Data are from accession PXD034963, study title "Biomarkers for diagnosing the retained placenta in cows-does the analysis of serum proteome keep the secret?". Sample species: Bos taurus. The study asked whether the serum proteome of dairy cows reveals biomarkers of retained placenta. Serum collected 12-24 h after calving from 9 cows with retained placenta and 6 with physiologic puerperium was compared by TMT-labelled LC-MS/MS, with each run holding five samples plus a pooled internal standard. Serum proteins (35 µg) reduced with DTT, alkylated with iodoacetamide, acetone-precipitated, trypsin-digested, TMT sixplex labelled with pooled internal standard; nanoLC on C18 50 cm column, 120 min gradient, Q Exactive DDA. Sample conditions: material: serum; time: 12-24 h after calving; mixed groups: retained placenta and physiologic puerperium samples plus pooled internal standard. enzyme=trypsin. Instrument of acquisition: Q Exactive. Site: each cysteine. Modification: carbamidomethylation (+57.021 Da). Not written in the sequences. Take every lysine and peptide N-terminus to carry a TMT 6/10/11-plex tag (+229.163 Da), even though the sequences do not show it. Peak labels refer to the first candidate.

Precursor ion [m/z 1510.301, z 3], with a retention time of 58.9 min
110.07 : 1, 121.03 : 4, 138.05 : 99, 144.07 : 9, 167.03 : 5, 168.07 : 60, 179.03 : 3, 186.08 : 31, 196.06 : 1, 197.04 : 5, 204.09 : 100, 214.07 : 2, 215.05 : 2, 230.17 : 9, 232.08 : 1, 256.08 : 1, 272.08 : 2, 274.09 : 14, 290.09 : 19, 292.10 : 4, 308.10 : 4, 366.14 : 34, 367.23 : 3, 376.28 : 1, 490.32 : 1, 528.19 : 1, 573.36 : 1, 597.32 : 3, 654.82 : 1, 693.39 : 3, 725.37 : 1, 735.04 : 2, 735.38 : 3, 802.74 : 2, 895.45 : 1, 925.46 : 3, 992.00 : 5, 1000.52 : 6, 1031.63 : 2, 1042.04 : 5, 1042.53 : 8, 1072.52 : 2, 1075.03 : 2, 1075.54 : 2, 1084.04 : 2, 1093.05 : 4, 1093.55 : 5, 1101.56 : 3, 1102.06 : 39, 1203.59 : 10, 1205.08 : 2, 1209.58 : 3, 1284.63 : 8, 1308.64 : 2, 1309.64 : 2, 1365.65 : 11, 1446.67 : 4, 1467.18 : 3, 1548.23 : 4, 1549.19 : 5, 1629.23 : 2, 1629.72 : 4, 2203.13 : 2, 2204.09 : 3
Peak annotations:
- 204.09: oxonium HexNAc
- 138.05: oxonium HexNAc fragment
- 168.07: oxonium HexNAc-2H2O
- 1102.06: Y1(2+)
- 366.14: oxonium HexHexNAc
- 186.08: oxonium HexNAc-H2O
- 290.09: oxonium NeuGc-H2O
- 274.09: oxonium NeuAc-H2O
- 1365.65: Y4(2+)
- 1203.59: Y2(2+)
- 230.17: intact tag
- 144.07: oxonium HexNAc fragment
- 1284.63: Y3(2+)
- 1000.52: Y0(2+)
- 308.10: oxonium NeuGc
- 1446.67: Y5(2+)
- 292.10: oxonium NeuAc
- 925.46: b6
- 367.23: b1
- 597.32: b3
- 735.38: Y1(3+) isotope
- 1209.58: b8
- 2203.13: Y1
- 1072.52: b7
- 1309.64: b9 isotope
- 802.74: Y2(3+)
- 1308.64: b9
- 735.04: Y1(3+)
- 376.28: y1
- 528.19: oxonium Hex2HexNAc
- 725.37: b4
- 490.32: y2
- 110.07: imm(H)
- 654.82: b9(2+)
Potential peptides:
1) HTEQAEFHVSDN[Glycan:HexNAc4Hex5NeuAc1NeuGc2]K as its M+1 isotope (90%)
Matched intensity: 84%; Bonds covered: 9 of 12; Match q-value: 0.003; Neutral mass: 4527.881 Da (M+1 peak)